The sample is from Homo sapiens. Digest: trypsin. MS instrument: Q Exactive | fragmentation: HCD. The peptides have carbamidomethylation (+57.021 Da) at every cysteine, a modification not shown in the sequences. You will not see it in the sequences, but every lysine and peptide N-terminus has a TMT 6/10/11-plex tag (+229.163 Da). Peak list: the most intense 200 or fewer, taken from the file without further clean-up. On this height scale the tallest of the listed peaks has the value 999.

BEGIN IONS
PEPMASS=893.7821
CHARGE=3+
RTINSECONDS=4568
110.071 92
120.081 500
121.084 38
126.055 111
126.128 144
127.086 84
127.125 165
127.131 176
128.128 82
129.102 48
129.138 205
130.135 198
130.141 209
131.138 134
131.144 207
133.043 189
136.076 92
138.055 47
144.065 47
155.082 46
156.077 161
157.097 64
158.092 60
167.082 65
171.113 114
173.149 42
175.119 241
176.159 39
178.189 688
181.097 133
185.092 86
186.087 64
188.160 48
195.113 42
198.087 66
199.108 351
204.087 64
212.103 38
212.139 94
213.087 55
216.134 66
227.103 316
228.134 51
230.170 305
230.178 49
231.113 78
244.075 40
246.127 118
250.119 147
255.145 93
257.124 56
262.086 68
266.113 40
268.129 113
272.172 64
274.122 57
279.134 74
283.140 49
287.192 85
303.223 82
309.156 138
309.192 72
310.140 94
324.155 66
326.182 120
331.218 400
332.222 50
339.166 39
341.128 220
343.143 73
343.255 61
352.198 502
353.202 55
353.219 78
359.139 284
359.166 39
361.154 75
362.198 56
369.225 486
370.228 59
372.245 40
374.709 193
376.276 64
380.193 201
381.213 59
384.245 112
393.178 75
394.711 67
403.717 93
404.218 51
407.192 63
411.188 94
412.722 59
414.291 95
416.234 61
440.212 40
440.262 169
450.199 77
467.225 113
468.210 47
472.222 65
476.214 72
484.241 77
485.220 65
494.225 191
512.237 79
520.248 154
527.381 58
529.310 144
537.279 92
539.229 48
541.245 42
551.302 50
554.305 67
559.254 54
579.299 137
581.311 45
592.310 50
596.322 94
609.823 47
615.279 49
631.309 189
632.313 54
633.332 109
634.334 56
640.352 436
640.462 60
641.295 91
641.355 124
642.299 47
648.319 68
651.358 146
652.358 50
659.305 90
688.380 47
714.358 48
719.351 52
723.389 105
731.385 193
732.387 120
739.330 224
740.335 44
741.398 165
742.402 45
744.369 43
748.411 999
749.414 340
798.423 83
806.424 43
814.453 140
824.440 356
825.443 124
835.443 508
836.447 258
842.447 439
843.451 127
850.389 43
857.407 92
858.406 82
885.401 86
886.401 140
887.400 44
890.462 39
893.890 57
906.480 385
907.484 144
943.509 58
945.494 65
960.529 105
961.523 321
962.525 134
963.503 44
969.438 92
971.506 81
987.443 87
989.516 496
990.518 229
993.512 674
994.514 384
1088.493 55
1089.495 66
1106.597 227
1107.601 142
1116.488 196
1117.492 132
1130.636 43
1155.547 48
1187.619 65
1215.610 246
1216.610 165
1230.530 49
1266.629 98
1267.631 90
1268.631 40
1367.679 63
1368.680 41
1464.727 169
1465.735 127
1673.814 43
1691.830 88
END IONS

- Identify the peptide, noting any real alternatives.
  TPPDTTFPEPTCLSASPPNAPPR, probability 0.99

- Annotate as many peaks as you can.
  * 175.119 = y1
* 272.172 = y2
* 369.225 = y3
* 440.262 = y4
* 554.305 = y5
* 651.358 = y6
* 326.182 = y6^2+
* 748.411 = y7
* 374.709 = y7^2+
* 835.443 = y8
* 906.480 = y9
* 993.512 = y10
* 1106.597 = y11
* 1266.629 = y12
* 1367.679 = y13
* 1464.727 = y14
* 331.218 = b1
* 640.352 = b4
* 741.398 = b5
* 842.447 = b6
* 989.516 = b7
* 1215.610 = b9
* 158.092 = y1-NH3
* 255.145 = y2-NH3
* 352.198 = y3-NH3
* 537.279 = y5-NH3
* 731.385 = y7-NH3
* 723.389 = b5-H2O
* 824.440 = b6-H2O
* 971.506 = b7-H2O
* 303.223 = a1
* 814.453 = a6
* 961.523 = a7
* 1187.619 = a9
* 157.097 = internal SP-CO
* 167.082 = internal SP-H2O
* 171.113 = internal PT-CO
* 181.097 = internal PT-H2O
* 185.092 = internal SP
* 186.087 = internal NA
* 195.113 = internal PP
* 199.108 = internal PT
* 212.103 = internal PN
* 213.087 = internal PD
* 227.103 = internal PE
* 244.075 = internal TC-H2O
* 246.127 = internal CL-CO
* 262.086 = internal TC
* 274.122 = internal CL
* 283.140 = internal PNA
* 309.156 = internal PPN
* 310.140 = internal PPD
* 324.155 = internal PEP
* 341.128 = internal PTC-H2O
* 343.143 = internal CLS-H2O
* 359.139 = internal PTC
* 361.154 = internal CLS
* 380.193 = internal PPNA
* 411.188 = internal PPDT
* 472.222 = internal PTCL
* 512.237 = internal PPDTT
* 559.254 = internal PTCLS
* 659.305 = internal PPDTTF
* 120.081 = imm. F
* 133.043 = imm. C(cam)
* 230.170 = tag ion
* 126.128 = reporter
* 127.125 = reporter
* 127.131 = reporter
* 128.128 = reporter
* 129.138 = reporter
* 130.135 = reporter
* 130.141 = reporter
* 131.138 = reporter
* 131.144 = reporter
* 121.084 = imm. F M+1
* 332.222 = b1 M+1
* 353.202 = y3-NH3 M+1
* 370.228 = y3 M+1
* 641.355 = b4 M+1
* 652.358 = y6 M+1
* 732.387 = y7-NH3 M+1
* 742.402 = b5 M+1
* 749.414 = y7 M+1
* 825.443 = b6-H2O M+1
* 836.447 = y8 M+1
* 843.451 = b6 M+1
* 907.484 = y9 M+1
* 962.525 = a7 M+1
* 990.518 = b7 M+1
* 994.514 = y10 M+1
* 1107.601 = y11 M+1
* 1216.610 = b9 M+1
* 1267.631 = y12 M+1
* 1268.631 = y12 M+2
* 1368.680 = y13 M+1
* 1465.735 = y14 M+1

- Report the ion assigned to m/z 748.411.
  The signal at m/z 748.411 corresponds to y7, namely the last 7 residues (PPNAPPR), charge 1+.

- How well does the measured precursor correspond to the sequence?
  m/z calculated: 893.7810. Resulting error: +1.2 ppm.

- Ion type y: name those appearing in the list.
  y1, y2, y3, y4, y5, y6, y7, y8, y9, y10, y11, y12, y13 and y14.

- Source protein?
  Rho GTPase-activating protein 10 (ARHGAP10, A1A4S6), residues 576 to 598.